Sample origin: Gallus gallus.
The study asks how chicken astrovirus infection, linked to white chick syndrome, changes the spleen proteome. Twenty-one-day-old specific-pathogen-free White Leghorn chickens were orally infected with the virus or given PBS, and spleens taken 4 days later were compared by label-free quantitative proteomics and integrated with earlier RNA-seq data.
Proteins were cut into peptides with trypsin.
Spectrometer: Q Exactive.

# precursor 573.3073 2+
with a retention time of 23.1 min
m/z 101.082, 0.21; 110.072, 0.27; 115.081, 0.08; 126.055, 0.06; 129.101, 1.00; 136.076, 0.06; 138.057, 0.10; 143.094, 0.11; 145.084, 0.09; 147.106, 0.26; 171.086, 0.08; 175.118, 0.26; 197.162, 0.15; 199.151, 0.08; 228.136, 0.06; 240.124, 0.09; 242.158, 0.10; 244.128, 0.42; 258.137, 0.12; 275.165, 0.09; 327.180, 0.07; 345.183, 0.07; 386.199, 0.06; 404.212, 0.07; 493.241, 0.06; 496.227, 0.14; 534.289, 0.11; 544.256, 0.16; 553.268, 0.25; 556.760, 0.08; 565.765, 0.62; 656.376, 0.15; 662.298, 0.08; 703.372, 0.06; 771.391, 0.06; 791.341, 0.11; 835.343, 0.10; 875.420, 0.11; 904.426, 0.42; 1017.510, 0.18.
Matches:
1) KILEEEEQK | 0.90
Error: +2.2 ppm; Backbone bonds with an ion: 5 of 8; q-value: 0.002; Protein: Caldesmon (CALD1, P12957); Location: 536-544
Peaks accounted for: {"y1-H2O": 129.101, "y3-H2O": 386.199, "y3": 404.212, "y5": 662.298, "y6": 791.341, "y7": 904.426, "y8": 1017.510}